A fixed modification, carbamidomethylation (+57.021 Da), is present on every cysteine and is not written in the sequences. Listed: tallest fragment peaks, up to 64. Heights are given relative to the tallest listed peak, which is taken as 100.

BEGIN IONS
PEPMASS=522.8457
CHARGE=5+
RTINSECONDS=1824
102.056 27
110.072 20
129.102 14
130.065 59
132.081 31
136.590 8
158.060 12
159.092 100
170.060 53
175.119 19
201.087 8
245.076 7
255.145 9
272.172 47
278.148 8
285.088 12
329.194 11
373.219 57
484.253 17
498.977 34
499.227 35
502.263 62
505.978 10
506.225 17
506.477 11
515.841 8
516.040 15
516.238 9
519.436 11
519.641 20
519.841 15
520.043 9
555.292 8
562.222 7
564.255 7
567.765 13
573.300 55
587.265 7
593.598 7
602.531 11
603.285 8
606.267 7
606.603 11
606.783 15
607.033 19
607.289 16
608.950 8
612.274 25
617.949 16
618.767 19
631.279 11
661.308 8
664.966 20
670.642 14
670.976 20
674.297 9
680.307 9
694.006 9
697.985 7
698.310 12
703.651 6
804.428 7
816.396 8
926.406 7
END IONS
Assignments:
ion	m/z
Imm-E	102.056
Imm-H	110.072
y2++	136.590
Imm-W	159.092
y1	175.119
int. AE	201.087
int. DE	245.076
y2-NH3	255.145
y2	272.172
y5-H2O++	278.148
y3	373.219
y4-H2O	484.253
y4	502.263
prec-NH3^5	519.436
prec-NH3^5 13C	519.641
prec-NH3^5 13C2	519.841
prec-NH3^5 13C3	520.043
y5-H2O	555.292
y5	573.300
b17+++	617.949
b11++	680.307
b19+++	703.651
y7	816.396
b17++	926.406
Suggested sequence: WDETPKTERDTPGHGSGWAETPR - 0.90
Modified residues: none
Formula: C112H164N34O39
Theoretical neutral mass: 2609.1895 Da
Mass error: +1.0 ppm
Matched intensity: 47%
Bonds covered: 8 of 22
Protein match: Splicing factor 3B subunit 1 (SF3B1, O75533)
Position in protein: 293-315

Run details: In terms of species, the sample is from Homo sapiens. Experimental condition: strain: HEK293T; medium: DMEM with 10% fetal calf serum and 2 mM glutamine; method: Q Exactive, HCD, label-free. Protease: trypsin. Fragmented by HCD.